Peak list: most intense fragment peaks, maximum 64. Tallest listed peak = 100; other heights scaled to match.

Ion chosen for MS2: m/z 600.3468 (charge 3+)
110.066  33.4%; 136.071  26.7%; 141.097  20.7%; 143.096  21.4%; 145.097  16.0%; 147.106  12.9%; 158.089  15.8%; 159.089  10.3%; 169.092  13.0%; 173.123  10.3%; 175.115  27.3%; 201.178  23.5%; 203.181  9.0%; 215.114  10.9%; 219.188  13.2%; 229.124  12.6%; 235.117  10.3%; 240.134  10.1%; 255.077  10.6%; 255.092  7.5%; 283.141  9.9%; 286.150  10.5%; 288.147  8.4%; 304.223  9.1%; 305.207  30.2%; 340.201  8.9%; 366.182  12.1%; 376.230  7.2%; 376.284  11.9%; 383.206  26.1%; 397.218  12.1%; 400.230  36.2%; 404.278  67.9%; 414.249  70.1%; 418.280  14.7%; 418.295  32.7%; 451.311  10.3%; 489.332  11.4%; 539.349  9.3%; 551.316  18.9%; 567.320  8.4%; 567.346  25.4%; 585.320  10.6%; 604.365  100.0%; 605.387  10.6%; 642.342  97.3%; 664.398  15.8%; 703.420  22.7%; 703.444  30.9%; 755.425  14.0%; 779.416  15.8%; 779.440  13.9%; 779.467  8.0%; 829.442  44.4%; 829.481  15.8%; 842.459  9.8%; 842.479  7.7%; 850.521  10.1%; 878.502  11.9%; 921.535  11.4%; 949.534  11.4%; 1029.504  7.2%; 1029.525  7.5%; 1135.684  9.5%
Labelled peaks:
414.249 → y4
664.398 → y6 +IH
779.416 → y7 +D
878.502 → y8 +V
949.534 → y9 +A
418.295 → b1 +[iTRAQ8plex]-I
489.332 → b2 +A
604.365 → b3 +D
703.420 → b4 +V
921.535 → b6 +FA
397.218 → y4-NH3
240.134 → int PAA
First choice: [iTRAQ8plex]-IADVFAVDIHPAAR [99%]
Matched intensity: 26%; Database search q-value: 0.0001; Observed mass: 1798.019 Da; Stretches of unproven order: I9-H10, P11-R14

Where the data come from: The sample comes from Arachis hypogaea. Conditions of this sample: run type: fraction series; material: shell; extract: high-pH reversed-phase peptide fraction; itraq channels: mixed treatment conditions. enzyme=trypsin. The instrument used was TripleTOF 5600.